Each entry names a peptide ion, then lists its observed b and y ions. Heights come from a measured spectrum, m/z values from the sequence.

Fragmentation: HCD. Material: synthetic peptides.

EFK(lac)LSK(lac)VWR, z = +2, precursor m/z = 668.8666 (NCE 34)
175.119 ... 19 (y1)
277.118 ... 2 (b2)
361.198 ... 21 (y2)
374.211 ... 1 (y5++)
460.267 ... 14 (y3)
477.234 ... 19 (b3)
530.811 ... 2 (y7++)
590.318 ... 1 (b4)
604.345 ... 1 (y8++)
660.383 ... 18 (y4)
747.415 ... 100 (y5)
860.499 ... 96 (y6)
1060.615 ... 34 (y7)
1207.683 ... 1 (y8)

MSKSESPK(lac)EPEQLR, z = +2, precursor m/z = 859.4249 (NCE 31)
175.119 ... 40 (y1)
219.080 ... 1 (b2)
288.203 ... 10 (y2)
416.262 ... 10 (y3)
434.207 ... 1 (b4)
534.788 ... 25 (y8++)
538.750 ... 2 (b9++)
545.304 ... 3 (y4)
578.304 ... 4 (y9++)
587.276 ... 1 (b10++)
642.357 ... 100 (y5)
686.341 ... 1 (y11++)
771.400 ... 23 (y6)
971.516 ... 7 (y7)
1068.568 ... 69 (y8)
1155.600 ... 52 (y9)
1284.643 ... 12 (y10)
1371.675 ... 14 (y11)

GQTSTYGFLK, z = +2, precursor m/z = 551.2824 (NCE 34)
147.113 ... 100 (y1)
186.087 ... 78 (b2)
260.197 ... 47 (y2)
287.135 ... 9 (b3)
374.167 ... 5 (b4)
407.265 ... 12 (y3)
464.287 ... 40 (y4)
627.350 ... 40 (y5)
728.398 ... 39 (y6)
815.430 ... 57 (y7)
842.368 ... 5 (b8)
916.477 ... 87 (y8)

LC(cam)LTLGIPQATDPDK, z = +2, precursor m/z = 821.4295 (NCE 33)
147.113 ... 3 (y1)
262.140 ... 2 (y2)
274.122 ... 44 (b2)
359.193 ... 25 (y3)
387.206 ... 10 (b3)
436.211 ... 1 (y8++)
474.219 ... 7 (y4)
488.254 ... 7 (b4)
575.267 ... 10 (y5)
601.338 ... 1 (b5)
646.304 ... 11 (y6)
658.359 ... 4 (b6)
771.443 ... 2 (b7)
774.363 ... 2 (y7)
871.416 ... 100 (y8)
984.500 ... 9 (y9)
1041.521 ... 45 (y10)
1154.605 ... 17 (y11)
1255.653 ... 20 (y12)
1368.737 ... 13 (y13)

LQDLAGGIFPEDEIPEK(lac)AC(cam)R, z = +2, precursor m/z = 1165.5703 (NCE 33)
175.119 ... 57 (y1)
242.150 ... 43 (b2)
357.177 ... 100 (b3)
470.261 ... 22 (b4)

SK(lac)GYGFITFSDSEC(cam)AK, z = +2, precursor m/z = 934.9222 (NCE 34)
147.113 ... 9 (y1)
218.150 ... 8 (y2)
288.155 ... 63 (b2)
345.177 ... 100 (b3)
507.223 ... 1 (y4)
508.240 ... 5 (b4)
522.719 ... 1 (y9++)
537.269 ... 2 (b9++)
565.262 ... 4 (b5)
712.330 ... 5 (b6)
825.414 ... 2 (b7)
1361.604 ... 17 (y12)
1362.621 ... 45 (b12)
1581.689 ... 11 (y14)

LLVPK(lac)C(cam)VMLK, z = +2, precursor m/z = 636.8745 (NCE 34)
147.113 ... 11 (y1)
227.175 ... 100 (b2)
260.197 ... 5 (y2)
325.672 ... 1 (y5++)
326.244 ... 3 (b3)
391.237 ... 4 (y3)
490.306 ... 5 (y4)
1046.574 ... 2 (y8)

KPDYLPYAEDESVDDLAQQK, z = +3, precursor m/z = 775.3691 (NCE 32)
147.113 ... 23 (y1)
171.095 ... 1 (b3++)
226.155 ... 3 (b2)
275.171 ... 17 (y2)
294.179 ... 1 (y5++)
341.182 ... 18 (b3)
357.695 ... 4 (b6++)
403.230 ... 18 (y3)
439.226 ... 2 (b7++)
474.267 ... 41 (y4)
474.745 ... 10 (b8++)
502.256 ... 10 (y9++)
504.245 ... 11 (b4)
539.266 ... 5 (b9++)
587.351 ... 24 (y5)
596.780 ... 4 (b10++)
617.329 ... 75 (b5)
624.291 ... 3 (y11++)
688.812 ... 4 (y12++)
702.378 ... 28 (y6)
714.382 ... 14 (b6)
817.405 ... 100 (y7)
869.378 ... 1 (b15++)
877.445 ... 38 (b7)
910.931 ... 1 (y16++)
916.473 ... 23 (y8)
948.483 ... 24 (b8)
992.463 ... 1 (y17++)
1003.505 ... 37 (y9)
1077.525 ... 21 (b9)
1089.497 ... 1 (b19++)
1098.503 ... 4 (y19++)
1132.548 ... 12 (y10)
1192.552 ... 11 (b10)
1247.575 ... 16 (y11)
1321.595 ... 5 (b11)
1376.618 ... 2 (y12)
1408.627 ... 4 (b12)
1447.655 ... 1 (y13)

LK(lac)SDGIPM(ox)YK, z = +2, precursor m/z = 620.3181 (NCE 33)
147.113 ... 28 (y1)
310.176 ... 12 (y2)
314.207 ... 29 (b2)
401.239 ... 8 (b3)
457.212 ... 5 (y3)
554.264 ... 100 (y4)
563.776 ... 5 (y9++)
573.288 ... 5 (b5)
667.348 ... 2 (y5)
724.370 ... 15 (y6)
839.397 ... 12 (y7)
926.429 ... 50 (y8)
1126.545 ... 6 (y9)

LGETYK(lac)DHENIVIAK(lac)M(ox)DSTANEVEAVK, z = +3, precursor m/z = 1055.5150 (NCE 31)
147.113 ... 66 (y1)
171.113 ... 15 (b2)
246.181 ... 39 (y2)
273.168 ... 10 (y5++)
300.155 ... 18 (b3)
317.218 ... 50 (y3)
401.203 ... 12 (b4)
446.261 ... 44 (y4)
545.329 ... 13 (y5)
564.266 ... 11 (b5)
573.259 ... 7 (b9++)
630.281 ... 45 (b10++)
655.301 ... 3 (y12++)
674.372 ... 13 (y6)
686.823 ... 100 (b11++)
736.357 ... 40 (b12++)
755.359 ... 49 (y13++)
764.383 ... 8 (b6)
788.415 ... 35 (y7)
790.877 ... 9 (y14++)
792.899 ... 15 (b13++)
828.417 ... 14 (b14++)
847.419 ... 7 (y15++)
859.452 ... 37 (y8)
879.409 ... 8 (b7)
896.953 ... 7 (y16++)
928.475 ... 14 (b15++)
960.500 ... 17 (y9)
1001.993 ... 4 (b16++)
1016.468 ... 1 (b8)
1047.532 ... 34 (y10)
1059.507 ... 6 (b17++)
1145.511 ... 19 (b9)
1162.559 ... 66 (y11)
1259.554 ... 23 (b10)
1301.139 ... 11 (y22++)
1309.594 ... 90 (y12)
1310.608 ... 40 (b22++)
1372.638 ... 30 (b11)
1424.663 ... 1 (b24++)
1433.195 ... 1 (y24++)
1460.182 ... 2 (b25++)
1471.706 ... 40 (b12)
1497.716 ... 7 (y25++)
1509.710 ... 14 (y13)
1509.716 ... 14 (b26++)
1580.747 ... 20 (y14)
1584.790 ... 41 (b13)
1655.828 ... 22 (b14)
1693.831 ... 5 (y15)
1792.900 ... 1 (y16)